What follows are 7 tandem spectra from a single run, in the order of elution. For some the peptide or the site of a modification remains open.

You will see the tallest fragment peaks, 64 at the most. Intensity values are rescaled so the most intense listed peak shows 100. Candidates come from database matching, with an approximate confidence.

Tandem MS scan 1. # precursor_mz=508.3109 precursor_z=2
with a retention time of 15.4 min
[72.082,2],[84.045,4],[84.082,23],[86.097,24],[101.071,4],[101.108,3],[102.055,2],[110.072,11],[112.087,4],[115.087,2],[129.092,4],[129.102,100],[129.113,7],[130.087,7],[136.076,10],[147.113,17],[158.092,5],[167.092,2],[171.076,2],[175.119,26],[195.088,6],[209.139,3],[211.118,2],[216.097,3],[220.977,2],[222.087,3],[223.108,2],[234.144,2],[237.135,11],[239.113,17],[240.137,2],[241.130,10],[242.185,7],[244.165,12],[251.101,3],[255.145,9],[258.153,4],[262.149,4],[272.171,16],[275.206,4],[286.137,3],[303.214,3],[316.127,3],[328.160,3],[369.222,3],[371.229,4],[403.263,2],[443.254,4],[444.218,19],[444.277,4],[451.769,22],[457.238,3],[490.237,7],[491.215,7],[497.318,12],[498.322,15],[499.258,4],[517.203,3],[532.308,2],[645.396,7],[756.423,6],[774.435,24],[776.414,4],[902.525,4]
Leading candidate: IKELEQKK (prob. 98%)
Ion assignments:
[72.082,2] <n/a>,[84.045,4] <imm(E-H2O)>,[84.082,23] <imm(K-NH3)>,[86.097,24] <imm(L/I)>,[101.071,4] <imm(Q)>,[101.108,3] <imm(K)>,[102.055,2] <imm(E)>,[110.072,11] <n/a>,[112.087,4] <n/a>,[115.087,2] <n/a>,[129.092,4] <n/a>,[129.102,100] <y1-H2O>,[129.113,7] <n/a>,[130.087,7] <y1-NH3>,[136.076,10] <n/a>,[147.113,17] <y1>,[158.092,5] <n/a>,[167.092,2] <n/a>,[171.076,2] <n/a>,[175.119,26] <n/a>,[195.088,6] <n/a>,[209.139,3] <n/a>,[211.118,2] <n/a>,[216.097,3] <n/a>,[220.977,2] <n/a>,[222.087,3] <n/a>,[223.108,2] <n/a>,[234.144,2] <b4-NH3^2>,[237.135,11] <n/a>,[239.113,17] <n/a>,[240.137,2] <n/a>,[241.130,10] <n/a>,[242.185,7] <b2>,[244.165,12] <n/a>,[251.101,3] <n/a>,[255.145,9] <n/a>,[258.153,4] <n/a>,[262.149,4] <n/a>,[272.171,16] <n/a>,[275.206,4] <y2>,[286.137,3] <n/a>,[303.214,3] <n/a>,[316.127,3] <n/a>,[328.160,3] <n/a>,[369.222,3] <n/a>,[371.229,4] <b3>,[403.263,2] <y3>,[443.254,4] <y7-NH3^2>,[444.218,19] <n/a>,[444.277,4] <n/a>,[451.769,22] <y7^2>,[457.238,3] <n/a>,[490.237,7] <n/a>,[491.215,7] <n/a>,[497.318,12] <n/a>,[498.322,15] <n/a>,[499.258,4] <n/a>,[517.203,3] <n/a>,[532.308,2] <y4>,[645.396,7] <y5>,[756.423,6] <y6-H2O>,[774.435,24] <y6>,[776.414,4] <n/a>,[902.525,4] <y7>

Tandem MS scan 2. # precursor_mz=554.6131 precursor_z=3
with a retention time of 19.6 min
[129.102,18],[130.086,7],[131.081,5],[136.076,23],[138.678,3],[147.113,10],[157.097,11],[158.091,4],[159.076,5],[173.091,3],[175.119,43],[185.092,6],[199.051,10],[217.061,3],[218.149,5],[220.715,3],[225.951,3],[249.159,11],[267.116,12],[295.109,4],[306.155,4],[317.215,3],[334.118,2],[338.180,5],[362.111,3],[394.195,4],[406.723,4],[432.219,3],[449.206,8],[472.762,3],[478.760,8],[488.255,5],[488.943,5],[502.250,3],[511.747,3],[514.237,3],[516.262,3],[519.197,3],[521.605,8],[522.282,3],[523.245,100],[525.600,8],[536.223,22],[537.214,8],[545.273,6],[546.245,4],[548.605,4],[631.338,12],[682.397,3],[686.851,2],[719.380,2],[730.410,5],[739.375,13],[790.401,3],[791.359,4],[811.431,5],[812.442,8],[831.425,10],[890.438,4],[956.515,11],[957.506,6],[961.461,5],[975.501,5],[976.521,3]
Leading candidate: SPSEPAHPEATTPGKR (prob. 90%)
Ion assignments:
[129.102,18] <n/a>,[130.086,7] <n/a>,[131.081,5] <n/a>,[136.076,23] <n/a>,[138.678,3] <n/a>,[147.113,10] <n/a>,[157.097,11] <a2>,[158.091,4] <y1-NH3>,[159.076,5] <n/a>,[173.091,3] <n/a>,[175.119,43] <y1>,[185.092,6] <b2>,[199.051,10] <n/a>,[217.061,3] <n/a>,[218.149,5] <n/a>,[220.715,3] <n/a>,[225.951,3] <n/a>,[249.159,11] <n/a>,[267.116,12] <n/a>,[295.109,4] <n/a>,[306.155,4] <int. PAH>,[317.215,3] <n/a>,[334.118,2] <n/a>,[338.180,5] <n/a>,[362.111,3] <n/a>,[394.195,4] <n/a>,[406.723,4] <n/a>,[432.219,3] <n/a>,[449.206,8] <n/a>,[472.762,3] <n/a>,[478.760,8] <y9^2>,[488.255,5] <n/a>,[488.943,5] <n/a>,[502.250,3] <n/a>,[511.747,3] <n/a>,[514.237,3] <n/a>,[516.262,3] <n/a>,[519.197,3] <n/a>,[521.605,8] <n/a>,[522.282,3] <n/a>,[523.245,100] <n/a>,[525.600,8] <y15^3>,[536.223,22] <n/a>,[537.214,8] <n/a>,[545.273,6] <n/a>,[546.245,4] <n/a>,[548.605,4] <precursor-H2O^3>,[631.338,12] <y12^2>,[682.397,3] <n/a>,[686.851,2] <y13-H2O^2>,[719.380,2] <n/a>,[730.410,5] <y7>,[739.375,13] <y14^2>,[790.401,3] <n/a>,[791.359,4] <n/a>,[811.431,5] <n/a>,[812.442,8] <n/a>,[831.425,10] <n/a>,[890.438,4] <n/a>,[956.515,11] <y9>,[957.506,6] <n/a>,[961.461,5] <n/a>,[975.501,5] <n/a>,[976.521,3] <n/a>

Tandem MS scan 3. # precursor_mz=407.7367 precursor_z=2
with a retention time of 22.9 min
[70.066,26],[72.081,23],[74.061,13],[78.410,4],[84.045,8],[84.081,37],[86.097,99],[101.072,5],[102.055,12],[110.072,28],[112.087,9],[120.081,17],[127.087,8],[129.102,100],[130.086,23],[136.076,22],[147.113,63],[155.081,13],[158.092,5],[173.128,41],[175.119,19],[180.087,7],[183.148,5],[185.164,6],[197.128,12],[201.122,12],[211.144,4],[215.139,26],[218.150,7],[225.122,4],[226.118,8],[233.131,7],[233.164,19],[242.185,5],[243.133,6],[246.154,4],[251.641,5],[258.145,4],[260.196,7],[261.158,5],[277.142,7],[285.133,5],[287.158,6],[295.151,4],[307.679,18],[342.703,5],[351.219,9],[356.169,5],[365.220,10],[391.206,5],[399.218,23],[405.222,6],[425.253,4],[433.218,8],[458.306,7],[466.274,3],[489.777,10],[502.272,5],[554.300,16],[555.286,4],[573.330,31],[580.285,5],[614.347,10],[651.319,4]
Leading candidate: TVPIEQK (prob. 25%) or anything else (prob. 75%)
Ion assignments:
[70.066,26] <imm(P)>,[72.081,23] <imm(V)>,[74.061,13] <a1>,[78.410,4] <n/a>,[84.045,8] <imm(E-H2O)>,[84.081,37] <imm(K-NH3)>,[86.097,99] <imm(L/I)>,[101.072,5] <imm(Q)>,[102.055,12] <imm(E)>,[110.072,28] <n/a>,[112.087,9] <n/a>,[120.081,17] <n/a>,[127.087,8] <n/a>,[129.102,100] <y1-H2O>,[130.086,23] <y1-NH3>,[136.076,22] <n/a>,[147.113,63] <y1>,[155.081,13] <n/a>,[158.092,5] <n/a>,[173.128,41] <a2>,[175.119,19] <n/a>,[180.087,7] <n/a>,[183.148,5] <n/a>,[185.164,6] <n/a>,[197.128,12] <n/a>,[201.122,12] <b2>,[211.144,4] <n/a>,[215.139,26] <n/a>,[218.150,7] <n/a>,[225.122,4] <n/a>,[226.118,8] <n/a>,[233.131,7] <n/a>,[233.164,19] <n/a>,[242.185,5] <n/a>,[243.133,6] <n/a>,[246.154,4] <n/a>,[251.641,5] <n/a>,[258.145,4] <y2-NH3>,[260.196,7] <n/a>,[261.158,5] <n/a>,[277.142,7] <n/a>,[285.133,5] <n/a>,[287.158,6] <n/a>,[295.151,4] <n/a>,[307.679,18] <y5^2>,[342.703,5] <n/a>,[351.219,9] <n/a>,[356.169,5] <n/a>,[365.220,10] <n/a>,[391.206,5] <n/a>,[399.218,23] <precursor-NH3^2>,[405.222,6] <n/a>,[425.253,4] <n/a>,[433.218,8] <n/a>,[458.306,7] <n/a>,[466.274,3] <n/a>,[489.777,10] <n/a>,[502.272,5] <n/a>,[554.300,16] <n/a>,[555.286,4] <n/a>,[573.330,31] <n/a>,[580.285,5] <n/a>,[614.347,10] <y5>,[651.319,4] <n/a>

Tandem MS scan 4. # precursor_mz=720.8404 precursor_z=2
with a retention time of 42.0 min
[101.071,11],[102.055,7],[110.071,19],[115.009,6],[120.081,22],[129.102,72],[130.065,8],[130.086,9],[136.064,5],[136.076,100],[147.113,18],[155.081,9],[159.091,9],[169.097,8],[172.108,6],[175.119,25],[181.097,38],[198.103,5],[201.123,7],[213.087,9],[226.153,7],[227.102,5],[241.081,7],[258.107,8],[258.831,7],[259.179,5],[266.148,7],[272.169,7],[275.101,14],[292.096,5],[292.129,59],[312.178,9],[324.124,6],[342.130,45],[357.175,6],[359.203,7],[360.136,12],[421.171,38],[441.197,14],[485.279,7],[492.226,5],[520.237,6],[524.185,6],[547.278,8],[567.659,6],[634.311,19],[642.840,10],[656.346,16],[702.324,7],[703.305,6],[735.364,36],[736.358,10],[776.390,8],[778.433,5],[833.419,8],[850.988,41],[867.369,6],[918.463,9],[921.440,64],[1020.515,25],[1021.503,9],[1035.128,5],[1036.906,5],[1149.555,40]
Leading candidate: YQEVWTSSTSPR (prob. 99%)
Ion assignments:
[101.071,11] <imm(Q)>,[102.055,7] <imm(E)>,[110.071,19] <n/a>,[115.009,6] <n/a>,[120.081,22] <n/a>,[129.102,72] <n/a>,[130.065,8] <n/a>,[130.086,9] <n/a>,[136.064,5] <n/a>,[136.076,100] <imm(Y)>,[147.113,18] <n/a>,[155.081,9] <n/a>,[159.091,9] <imm(W)>,[169.097,8] <n/a>,[172.108,6] <n/a>,[175.119,25] <y1>,[181.097,38] <n/a>,[198.103,5] <n/a>,[201.123,7] <n/a>,[213.087,9] <n/a>,[226.153,7] <n/a>,[227.102,5] <n/a>,[241.081,7] <n/a>,[258.107,8] <int. QE>,[258.831,7] <n/a>,[259.179,5] <n/a>,[266.148,7] <n/a>,[272.169,7] <y2>,[275.101,14] <b2-NH3>,[292.096,5] <n/a>,[292.129,59] <b2>,[312.178,9] <n/a>,[324.124,6] <n/a>,[342.130,45] <n/a>,[357.175,6] <int. QEV>,[359.203,7] <y3>,[360.136,12] <n/a>,[421.171,38] <b3>,[441.197,14] <n/a>,[485.279,7] <n/a>,[492.226,5] <n/a>,[520.237,6] <b4>,[524.185,6] <n/a>,[547.278,8] <y5>,[567.659,6] <n/a>,[634.311,19] <y6>,[642.840,10] <n/a>,[656.346,16] <n/a>,[702.324,7] <n/a>,[703.305,6] <n/a>,[735.364,36] <y7>,[736.358,10] <n/a>,[776.390,8] <n/a>,[778.433,5] <n/a>,[833.419,8] <n/a>,[850.988,41] <n/a>,[867.369,6] <n/a>,[918.463,9] <n/a>,[921.440,64] <y8>,[1020.515,25] <y9>,[1021.503,9] <n/a>,[1035.128,5] <n/a>,[1036.906,5] <n/a>,[1149.555,40] <y10>

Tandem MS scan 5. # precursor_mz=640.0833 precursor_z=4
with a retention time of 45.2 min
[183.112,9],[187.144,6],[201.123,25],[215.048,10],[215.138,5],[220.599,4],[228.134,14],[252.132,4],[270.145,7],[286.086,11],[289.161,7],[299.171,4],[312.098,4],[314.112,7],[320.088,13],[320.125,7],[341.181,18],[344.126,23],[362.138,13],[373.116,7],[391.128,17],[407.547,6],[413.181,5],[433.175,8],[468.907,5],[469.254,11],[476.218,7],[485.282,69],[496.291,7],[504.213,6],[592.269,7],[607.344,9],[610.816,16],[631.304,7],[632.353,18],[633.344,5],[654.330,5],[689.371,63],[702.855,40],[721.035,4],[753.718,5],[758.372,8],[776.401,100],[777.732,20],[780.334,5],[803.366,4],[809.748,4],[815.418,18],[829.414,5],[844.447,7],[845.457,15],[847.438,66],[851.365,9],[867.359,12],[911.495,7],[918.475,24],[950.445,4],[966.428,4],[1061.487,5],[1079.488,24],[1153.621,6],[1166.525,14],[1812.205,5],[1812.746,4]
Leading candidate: INAVERDLLEPSPADQLGNGHRR (prob. 90%)
Ion assignments:
[183.112,9] <n/a>,[187.144,6] <n/a>,[201.123,25] <n/a>,[215.048,10] <n/a>,[215.138,5] <n/a>,[220.599,4] <n/a>,[228.134,14] <b2>,[252.132,4] <n/a>,[270.145,7] <n/a>,[286.086,11] <n/a>,[289.161,7] <n/a>,[299.171,4] <b3>,[312.098,4] <n/a>,[314.112,7] <n/a>,[320.088,13] <n/a>,[320.125,7] <n/a>,[341.181,18] <n/a>,[344.126,23] <n/a>,[362.138,13] <n/a>,[373.116,7] <n/a>,[391.128,17] <n/a>,[407.547,6] <y11^3>,[413.181,5] <n/a>,[433.175,8] <n/a>,[468.907,5] <y13^3>,[469.254,11] <y8^2>,[476.218,7] <n/a>,[485.282,69] <n/a>,[496.291,7] <n/a>,[504.213,6] <n/a>,[592.269,7] <n/a>,[607.344,9] <n/a>,[610.816,16] <y11^2>,[631.304,7] <n/a>,[632.353,18] <n/a>,[633.344,5] <n/a>,[654.330,5] <y12^2>,[689.371,63] <n/a>,[702.855,40] <y13^2>,[721.035,4] <n/a>,[753.718,5] <y20^3>,[758.372,8] <y14-H2O^2>,[776.401,100] <n/a>,[777.732,20] <n/a>,[780.334,5] <n/a>,[803.366,4] <n/a>,[809.748,4] <n/a>,[815.418,18] <y22^3>,[829.414,5] <n/a>,[844.447,7] <n/a>,[845.457,15] <n/a>,[847.438,66] <n/a>,[851.365,9] <n/a>,[867.359,12] <n/a>,[911.495,7] <b8>,[918.475,24] <n/a>,[950.445,4] <n/a>,[966.428,4] <n/a>,[1061.487,5] <n/a>,[1079.488,24] <n/a>,[1153.621,6] <b10>,[1166.525,14] <n/a>,[1812.205,5] <n/a>,[1812.746,4] <n/a>

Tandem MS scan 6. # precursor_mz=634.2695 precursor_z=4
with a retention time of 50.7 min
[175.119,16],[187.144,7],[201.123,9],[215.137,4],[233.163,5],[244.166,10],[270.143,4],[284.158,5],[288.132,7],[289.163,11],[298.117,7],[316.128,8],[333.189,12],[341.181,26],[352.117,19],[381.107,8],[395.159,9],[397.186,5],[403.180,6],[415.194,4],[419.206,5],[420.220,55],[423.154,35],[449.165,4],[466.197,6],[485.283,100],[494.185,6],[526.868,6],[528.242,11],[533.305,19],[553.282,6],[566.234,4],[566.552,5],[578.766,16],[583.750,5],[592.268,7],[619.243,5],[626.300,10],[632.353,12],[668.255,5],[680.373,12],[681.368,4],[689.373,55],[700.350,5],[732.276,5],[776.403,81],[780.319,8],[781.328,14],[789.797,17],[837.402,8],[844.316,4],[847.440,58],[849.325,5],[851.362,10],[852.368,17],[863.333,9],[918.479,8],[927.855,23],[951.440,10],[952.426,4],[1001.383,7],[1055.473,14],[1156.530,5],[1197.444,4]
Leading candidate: RMDYYDSEHHEDFEFISGTR (prob. 99%)
Ion assignments:
[175.119,16] <y1>,[187.144,7] <n/a>,[201.123,9] <n/a>,[215.137,4] <n/a>,[233.163,5] <n/a>,[244.166,10] <n/a>,[270.143,4] <b2-H2O>,[284.158,5] <n/a>,[288.132,7] <n/a>,[289.163,11] <n/a>,[298.117,7] <n/a>,[316.128,8] <n/a>,[333.189,12] <y3>,[341.181,26] <n/a>,[352.117,19] <n/a>,[381.107,8] <n/a>,[395.159,9] <n/a>,[397.186,5] <n/a>,[403.180,6] <b3>,[415.194,4] <n/a>,[419.206,5] <n/a>,[420.220,55] <y4>,[423.154,35] <n/a>,[449.165,4] <n/a>,[466.197,6] <n/a>,[485.283,100] <n/a>,[494.185,6] <n/a>,[526.868,6] <b12^3>,[528.242,11] <n/a>,[533.305,19] <y5>,[553.282,6] <n/a>,[566.234,4] <b4>,[566.552,5] <n/a>,[578.766,16] <n/a>,[583.750,5] <n/a>,[592.268,7] <y10-NH3^2>,[619.243,5] <n/a>,[626.300,10] <n/a>,[632.353,12] <n/a>,[668.255,5] <n/a>,[680.373,12] <y6>,[681.368,4] <n/a>,[689.373,55] <n/a>,[700.350,5] <n/a>,[732.276,5] <b11^2>,[776.403,81] <n/a>,[780.319,8] <n/a>,[781.328,14] <n/a>,[789.797,17] <b12^2>,[837.402,8] <n/a>,[844.316,4] <b6>,[847.440,58] <n/a>,[849.325,5] <n/a>,[851.362,10] <n/a>,[852.368,17] <n/a>,[863.333,9] <b13^2>,[918.479,8] <n/a>,[927.855,23] <b14^2>,[951.440,10] <n/a>,[952.426,4] <n/a>,[1001.383,7] <b15^2>,[1055.473,14] <n/a>,[1156.530,5] <n/a>,[1197.444,4] <b9>

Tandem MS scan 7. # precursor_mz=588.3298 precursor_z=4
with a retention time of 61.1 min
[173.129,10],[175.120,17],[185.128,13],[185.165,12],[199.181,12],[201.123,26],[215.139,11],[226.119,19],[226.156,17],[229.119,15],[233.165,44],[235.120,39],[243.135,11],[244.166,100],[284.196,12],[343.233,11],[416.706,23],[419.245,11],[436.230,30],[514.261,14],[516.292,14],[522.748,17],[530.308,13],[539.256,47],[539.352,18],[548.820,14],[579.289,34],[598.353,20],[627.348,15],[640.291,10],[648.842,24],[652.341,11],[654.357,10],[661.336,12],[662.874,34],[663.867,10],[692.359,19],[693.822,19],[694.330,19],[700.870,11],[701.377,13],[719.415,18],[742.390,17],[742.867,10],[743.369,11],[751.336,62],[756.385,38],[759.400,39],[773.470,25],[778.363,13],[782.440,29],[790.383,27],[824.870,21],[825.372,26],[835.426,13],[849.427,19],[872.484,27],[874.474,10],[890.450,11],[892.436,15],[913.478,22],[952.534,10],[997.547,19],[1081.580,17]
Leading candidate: LDKPLTNMLEVVSHPHPVVPK (prob. 99%)
Ion assignments:
[173.129,10] <n/a>,[175.120,17] <n/a>,[185.128,13] <n/a>,[185.165,12] <n/a>,[199.181,12] <n/a>,[201.123,26] <a2>,[215.139,11] <n/a>,[226.119,19] <n/a>,[226.156,17] <y2-H2O>,[229.119,15] <b2>,[233.165,44] <n/a>,[235.120,39] <n/a>,[243.135,11] <n/a>,[244.166,100] <y2>,[284.196,12] <n/a>,[343.233,11] <y3>,[416.706,23] <n/a>,[419.245,11] <n/a>,[436.230,30] <n/a>,[514.261,14] <n/a>,[516.292,14] <n/a>,[522.748,17] <n/a>,[530.308,13] <int. PHPVV>,[539.256,47] <n/a>,[539.352,18] <y5>,[548.820,14] <y10^2>,[579.289,34] <n/a>,[598.353,20] <y11^2>,[627.348,15] <n/a>,[640.291,10] <n/a>,[648.842,24] <n/a>,[652.341,11] <n/a>,[654.357,10] <y12-NH3^2>,[661.336,12] <n/a>,[662.874,34] <y12^2>,[663.867,10] <n/a>,[692.359,19] <n/a>,[693.822,19] <n/a>,[694.330,19] <n/a>,[700.870,11] <n/a>,[701.377,13] <n/a>,[719.415,18] <y13^2>,[742.390,17] <n/a>,[742.867,10] <n/a>,[743.369,11] <n/a>,[751.336,62] <n/a>,[756.385,38] <n/a>,[759.400,39] <n/a>,[773.470,25] <y7>,[778.363,13] <n/a>,[782.440,29] <b7>,[790.383,27] <n/a>,[824.870,21] <n/a>,[825.372,26] <n/a>,[835.426,13] <n/a>,[849.427,19] <n/a>,[872.484,27] <n/a>,[874.474,10] <n/a>,[890.450,11] <n/a>,[892.436,15] <n/a>,[913.478,22] <b8>,[952.534,10] <n/a>,[997.547,19] <y9>,[1081.580,17] <n/a>
Probable co-eluting peptide: RVEELLGRPMDSQWIPHAQS (4+, m/z 588.05): 514.261 [b4], 539.256 [y5], 627.348 [b5], 652.341 [y6]

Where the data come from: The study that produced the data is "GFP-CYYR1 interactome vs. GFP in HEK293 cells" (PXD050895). The sample was prepared from Homo sapiens. Recorded for this sample: strain: HEK293; material: cell lysate; extract: GFP-Trap affinity pull-down. Protein digestion was performed with trypsin. Acquisition details: instrument Q Exactive HF-X, fragmentation HCD.